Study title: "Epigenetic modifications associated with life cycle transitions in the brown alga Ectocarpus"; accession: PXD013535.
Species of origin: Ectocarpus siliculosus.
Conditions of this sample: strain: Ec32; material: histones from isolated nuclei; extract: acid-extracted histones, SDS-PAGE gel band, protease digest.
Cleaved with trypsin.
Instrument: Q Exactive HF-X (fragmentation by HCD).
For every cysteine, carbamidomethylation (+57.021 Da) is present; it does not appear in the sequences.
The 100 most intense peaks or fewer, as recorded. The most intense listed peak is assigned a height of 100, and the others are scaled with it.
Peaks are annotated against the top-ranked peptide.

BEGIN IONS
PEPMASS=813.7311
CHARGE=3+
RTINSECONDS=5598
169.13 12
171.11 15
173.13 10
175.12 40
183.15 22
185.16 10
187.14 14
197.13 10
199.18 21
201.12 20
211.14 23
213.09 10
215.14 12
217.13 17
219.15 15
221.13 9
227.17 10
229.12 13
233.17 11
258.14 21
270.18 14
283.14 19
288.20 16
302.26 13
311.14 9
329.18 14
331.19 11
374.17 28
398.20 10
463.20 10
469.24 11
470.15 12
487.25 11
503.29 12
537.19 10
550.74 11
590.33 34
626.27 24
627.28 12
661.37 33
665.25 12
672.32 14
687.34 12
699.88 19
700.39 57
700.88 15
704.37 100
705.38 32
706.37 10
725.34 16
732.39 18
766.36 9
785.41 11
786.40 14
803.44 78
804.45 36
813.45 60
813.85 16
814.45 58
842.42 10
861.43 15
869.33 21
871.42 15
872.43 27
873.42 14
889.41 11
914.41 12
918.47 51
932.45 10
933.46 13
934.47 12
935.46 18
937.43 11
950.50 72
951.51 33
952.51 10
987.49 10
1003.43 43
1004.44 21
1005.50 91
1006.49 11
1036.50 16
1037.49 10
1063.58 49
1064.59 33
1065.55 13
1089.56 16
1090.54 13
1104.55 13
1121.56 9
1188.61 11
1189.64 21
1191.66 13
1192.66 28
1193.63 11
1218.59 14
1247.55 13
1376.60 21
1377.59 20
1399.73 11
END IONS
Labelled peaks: y1 +R (175.12) | y2 +I (288.20) | y4 +TN (503.29) | y5 +S (590.33) | y6 +N (704.37) | y7 +V (803.44) | y8 +F (950.50) | y9 +L (1063.58) | b3 +SGL (258.14) | b4 +A (329.18) | b6 +SA (487.25) | b12 (1003.43) | b14 +PF (1247.55) | b15 +E (1376.60) | y6-NH3 (687.34) | b5-H2O (398.20) | b6-H2O (469.24) | int(PFE) (374.17) | y6 iso1 (705.38) | y7 iso1 (804.45) | y8 iso1 (951.51) | y8 iso2 (952.51) | b12 iso1 (1004.44) | y9 iso1 (1064.59) | b15 iso1 (1377.59)
Top candidate: SGLASAGGASEDPFELFVNSTNIR
Reliability: 0.99
Next best: nothing close
Precursor error: +0.0 ppm; Explained intensity: 37%; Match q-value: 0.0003; Species: Ectocarpus siliculosus; Observed mass: 2438.171 Da; Stretches of unproven order: S1-L3, S5-A6, G7-D12, P13-F14, T21-N22